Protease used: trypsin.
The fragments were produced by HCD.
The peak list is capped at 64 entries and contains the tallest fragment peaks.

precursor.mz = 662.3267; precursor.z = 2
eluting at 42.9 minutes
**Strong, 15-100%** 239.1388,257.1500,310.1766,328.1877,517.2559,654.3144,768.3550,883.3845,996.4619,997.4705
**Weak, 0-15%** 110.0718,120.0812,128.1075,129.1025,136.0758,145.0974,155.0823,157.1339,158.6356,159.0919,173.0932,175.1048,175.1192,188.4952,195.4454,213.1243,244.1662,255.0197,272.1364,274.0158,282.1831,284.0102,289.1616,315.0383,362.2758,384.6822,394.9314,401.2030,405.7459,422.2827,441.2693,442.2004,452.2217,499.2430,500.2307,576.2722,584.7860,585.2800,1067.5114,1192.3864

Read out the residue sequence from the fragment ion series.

The precursor appears at m/z 662.3267 with charge 2+; its neutral mass is 1322.639 Da.

y fragments, read from the C-terminus, starting with one water and one proton (19.018):
y1 175.1192: +156.1014 = R
y2 289.1616: +114.0424 = N
y4 517.2559: +228.0943 = a gap that may be D + L/I, or E + V, or M + P, or N + N (this step gives no order)
y5 654.3144: +137.0585 = H
y6 768.3550: +114.0406 = N
y7 883.3845: +115.0295 = D
y8 996.4619: +113.0774 = L/I
y9 1067.5114: +71.0495 = A
MH+ exceeds the last y ion by 256.13, corresponding to a gap that may be K + Q, or Q + Q (this step gives no order)

Start at 1.007 (a proton) and follow the b series from the N-terminus:
b2 257.1500: +256.1427 = a gap that may be K + Q (this step gives no order)
b3 328.1877: +71.0377 = A
b4 441.2693: +113.0816 = L/I

Partial sequence: [256.1427]ALDNH[228.0943]NR. Each L may be isoleucine.

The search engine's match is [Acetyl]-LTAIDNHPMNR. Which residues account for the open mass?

256.1427 Da is [Acetyl]-LT, whose residues add up to 256.142.
228.0943 Da is PM, whose residues add up to 228.093.
The whole peptide comes to 1322.640 Da, against 1322.639 measured.

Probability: 99%
Interpreted peaks: 110.0718 -> immonium H, 128.1075 -> a1, 145.0974 -> int. TA-CO, 155.0823 -> int. TA-H2O, 173.0932 -> int. TA, 175.1192 -> y1, 239.1388 -> b2-H2O, 257.1500 -> b2, 272.1364 -> y2-NH3, 289.1616 -> y2, 310.1766 -> b3-H2O, 328.1877 -> b3, 384.6822 -> y6 2+, 401.2030 -> int. TAID, 441.2693 -> b4, 442.2004 -> y7 2+, 499.2430 -> y4-H2O, 500.2307 -> y4-NH3, 517.2559 -> y4, 576.2722 -> y10-NH3 2+, 584.7860 -> y10 2+, 654.3144 -> y5, 768.3550 -> y6, 883.3845 -> y7, 996.4619 -> y8, 997.4705 -> y8 isotope, 1067.5114 -> y9